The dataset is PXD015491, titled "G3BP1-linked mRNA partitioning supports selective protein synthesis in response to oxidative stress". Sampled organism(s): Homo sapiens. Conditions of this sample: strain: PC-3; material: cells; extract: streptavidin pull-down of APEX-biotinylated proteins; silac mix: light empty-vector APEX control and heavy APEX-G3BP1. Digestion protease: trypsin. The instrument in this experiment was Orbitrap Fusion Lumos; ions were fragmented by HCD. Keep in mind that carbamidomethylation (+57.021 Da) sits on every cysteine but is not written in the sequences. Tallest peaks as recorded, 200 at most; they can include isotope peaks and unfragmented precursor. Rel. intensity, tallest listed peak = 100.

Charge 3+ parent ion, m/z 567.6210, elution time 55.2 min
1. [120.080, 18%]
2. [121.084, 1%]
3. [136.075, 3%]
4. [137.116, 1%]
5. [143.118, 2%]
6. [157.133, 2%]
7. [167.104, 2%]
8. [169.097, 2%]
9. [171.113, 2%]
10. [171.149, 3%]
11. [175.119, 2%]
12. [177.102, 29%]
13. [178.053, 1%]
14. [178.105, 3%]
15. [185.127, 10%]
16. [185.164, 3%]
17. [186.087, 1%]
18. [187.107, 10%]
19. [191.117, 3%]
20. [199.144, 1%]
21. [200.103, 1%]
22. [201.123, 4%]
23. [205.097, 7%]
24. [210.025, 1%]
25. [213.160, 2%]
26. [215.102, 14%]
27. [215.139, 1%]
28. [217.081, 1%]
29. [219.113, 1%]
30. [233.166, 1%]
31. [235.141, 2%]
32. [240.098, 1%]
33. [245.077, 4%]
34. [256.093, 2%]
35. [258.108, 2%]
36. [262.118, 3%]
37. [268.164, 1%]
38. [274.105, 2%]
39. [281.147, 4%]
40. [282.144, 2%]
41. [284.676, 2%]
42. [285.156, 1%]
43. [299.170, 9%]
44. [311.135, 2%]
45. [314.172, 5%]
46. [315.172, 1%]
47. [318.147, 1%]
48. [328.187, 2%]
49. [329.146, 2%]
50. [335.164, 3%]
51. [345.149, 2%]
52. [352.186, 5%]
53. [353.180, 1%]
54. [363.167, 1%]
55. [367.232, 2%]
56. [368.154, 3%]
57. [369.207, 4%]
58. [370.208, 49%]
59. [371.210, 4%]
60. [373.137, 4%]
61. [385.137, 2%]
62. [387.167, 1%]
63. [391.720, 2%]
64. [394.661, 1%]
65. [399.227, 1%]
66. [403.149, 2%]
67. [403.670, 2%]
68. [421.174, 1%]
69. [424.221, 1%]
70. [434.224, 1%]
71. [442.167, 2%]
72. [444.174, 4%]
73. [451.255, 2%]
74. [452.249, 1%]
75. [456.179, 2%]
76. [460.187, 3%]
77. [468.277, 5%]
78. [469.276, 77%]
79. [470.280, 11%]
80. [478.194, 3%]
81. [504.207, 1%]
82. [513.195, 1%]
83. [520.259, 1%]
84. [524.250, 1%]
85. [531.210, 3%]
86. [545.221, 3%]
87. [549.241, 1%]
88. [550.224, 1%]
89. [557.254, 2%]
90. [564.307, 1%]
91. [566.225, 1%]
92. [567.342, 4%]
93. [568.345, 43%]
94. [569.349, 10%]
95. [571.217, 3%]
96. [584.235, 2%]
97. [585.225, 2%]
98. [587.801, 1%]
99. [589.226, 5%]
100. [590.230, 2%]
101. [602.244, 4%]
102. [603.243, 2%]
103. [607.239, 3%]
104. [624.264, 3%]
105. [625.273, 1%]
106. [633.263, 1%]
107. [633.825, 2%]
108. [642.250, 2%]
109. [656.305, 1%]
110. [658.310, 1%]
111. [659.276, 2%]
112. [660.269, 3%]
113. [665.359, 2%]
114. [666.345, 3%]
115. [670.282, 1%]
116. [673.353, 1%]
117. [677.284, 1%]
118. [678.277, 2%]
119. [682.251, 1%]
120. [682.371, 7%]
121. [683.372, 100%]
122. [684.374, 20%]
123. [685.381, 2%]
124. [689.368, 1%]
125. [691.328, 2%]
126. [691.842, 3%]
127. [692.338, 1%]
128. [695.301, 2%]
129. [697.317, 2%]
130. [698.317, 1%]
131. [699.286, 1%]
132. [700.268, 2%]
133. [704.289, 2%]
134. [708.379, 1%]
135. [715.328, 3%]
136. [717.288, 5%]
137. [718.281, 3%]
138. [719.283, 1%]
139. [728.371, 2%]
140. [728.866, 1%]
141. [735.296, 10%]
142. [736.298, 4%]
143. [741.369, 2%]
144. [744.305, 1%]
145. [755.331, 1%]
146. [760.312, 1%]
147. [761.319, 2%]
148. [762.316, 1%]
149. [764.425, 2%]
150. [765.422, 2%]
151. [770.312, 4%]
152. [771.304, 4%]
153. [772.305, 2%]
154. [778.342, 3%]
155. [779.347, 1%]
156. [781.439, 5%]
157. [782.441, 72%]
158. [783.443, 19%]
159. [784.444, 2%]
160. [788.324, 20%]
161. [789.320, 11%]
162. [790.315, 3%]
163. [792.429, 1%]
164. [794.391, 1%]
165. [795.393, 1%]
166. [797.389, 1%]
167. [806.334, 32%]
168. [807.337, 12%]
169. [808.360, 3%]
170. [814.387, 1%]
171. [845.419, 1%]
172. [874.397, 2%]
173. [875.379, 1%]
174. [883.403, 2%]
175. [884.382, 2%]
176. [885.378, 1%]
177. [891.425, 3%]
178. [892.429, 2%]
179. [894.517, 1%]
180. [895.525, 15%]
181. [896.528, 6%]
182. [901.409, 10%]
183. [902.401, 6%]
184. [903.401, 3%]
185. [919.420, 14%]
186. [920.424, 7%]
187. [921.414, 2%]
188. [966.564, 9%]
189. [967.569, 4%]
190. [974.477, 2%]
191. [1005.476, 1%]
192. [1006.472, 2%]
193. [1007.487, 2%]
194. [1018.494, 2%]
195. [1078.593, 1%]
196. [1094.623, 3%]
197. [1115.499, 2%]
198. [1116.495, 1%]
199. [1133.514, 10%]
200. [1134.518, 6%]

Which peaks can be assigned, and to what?
F immonium 120.080; F immonium+i 121.084; VA-28 internal 143.118; VA internal 171.113; VV-28 internal 171.149; a(2) 177.102; a(2)+i 178.105; y(1) 185.127; IV-28 internal 185.164; AN internal 186.087; VD-28 internal 187.107; VV internal 199.144; QA internal 200.103; b(2) 205.097; IV internal 213.160; VD internal 215.102; TD internal 217.081; y(4)(2+) 235.141; EQ-18 internal 240.098; DE internal 245.077; GTD-18 internal 256.093; EQ internal 258.108; b(3) 262.118; GTD internal 274.105; y(2)-17 282.144; y(5)(2+) 284.676; VAN internal 285.156; y(2) 299.170; EQA-18 internal 311.135; VDV internal 314.172; VDV internal+i 315.172; IVD internal 328.187; EQA internal 329.146; y(3)-17 353.180; b(4) 363.167; y(3) 370.208; y(3)+i 371.210; DEQ internal 373.137; y(7)(2+) 391.720; AIVD internal 399.227; GTDE internal 403.149; FGTD internal 421.174; DEQA internal 444.174; y(4)-17 452.249; b(5)-18 460.187; y(4) 469.276; y(4)+i 470.280; b(5) 478.194; b(6)-18 589.226; b(6)-18+i 590.230; b(6) 607.239; y(6)-18 665.359; y(6)-17 666.345; y(6) 683.372; y(6)+i 684.374; y(6)+2i 685.381; b(7)-18 717.288; b(7) 735.296; b(7)+i 736.298; y(7)-18 764.425; y(7)-18+i 765.422; a(8) 778.342; a(8)+i 779.347; y(7) 782.441; y(7)+i 783.443; y(7)+2i 784.444; b(8)-18 788.324; b(8)-18+i 789.320; b(8) 806.334; b(8)+i 807.337; a(9) 891.425; a(9)+i 892.429; y(8) 895.525; y(8)+i 896.528; b(9)-18 901.409; b(9) 919.420; b(9)+i 920.424; y(9) 966.564; y(9)+i 967.569; b(10) 1018.494; y(10) 1094.623; b(11)-18 1115.499; b(11)-18+i 1116.495; b(11) 1133.514; b(11)+i 1134.518

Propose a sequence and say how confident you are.
GFGTDEQAIVDVVANR(+10) (confidence 0.99)

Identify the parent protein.
Annexin A7 (ANXA7, P20073), residues 200 to 215.

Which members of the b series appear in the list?
b2, b3, b4, b5, b6, b7, b8, b9, b10 and b11.

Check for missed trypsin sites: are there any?
It has none.